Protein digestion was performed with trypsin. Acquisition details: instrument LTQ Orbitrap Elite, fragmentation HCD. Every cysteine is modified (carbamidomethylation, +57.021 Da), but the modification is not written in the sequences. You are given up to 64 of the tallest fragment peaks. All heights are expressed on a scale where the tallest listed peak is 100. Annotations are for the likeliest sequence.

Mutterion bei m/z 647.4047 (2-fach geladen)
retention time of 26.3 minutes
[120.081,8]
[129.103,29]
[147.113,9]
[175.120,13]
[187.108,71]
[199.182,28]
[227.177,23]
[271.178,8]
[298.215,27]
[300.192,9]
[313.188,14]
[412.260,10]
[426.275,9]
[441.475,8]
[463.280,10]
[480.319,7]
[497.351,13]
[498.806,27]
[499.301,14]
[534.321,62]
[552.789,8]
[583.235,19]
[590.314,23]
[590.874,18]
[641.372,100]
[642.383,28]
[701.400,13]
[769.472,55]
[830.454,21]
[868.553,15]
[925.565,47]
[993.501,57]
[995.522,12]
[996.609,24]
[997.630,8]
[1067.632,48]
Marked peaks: y1 +R at 175.12 | y7 at 641.37 | y8 +K at 769.47 | y9 +V at 868.55 | y10 +G at 925.57 | y10++ at 463.28 | y11 +A at 996.61 | y11++ at 498.81 | y12 +A at 1067.63 | y12++ at 534.32 | y13++ +L at 590.87 | b2 +LL at 227.18 | b3 +A at 298.22 | b5 +AG at 426.28 | a2 at 199.18 | internal LAAG at 313.19
Possible peptides: {"LLAAGVKPAGLGAR": "99%"}
Mods: none
Error: +1.5 ppm
Backbone bonds with an ion: 8 of 13
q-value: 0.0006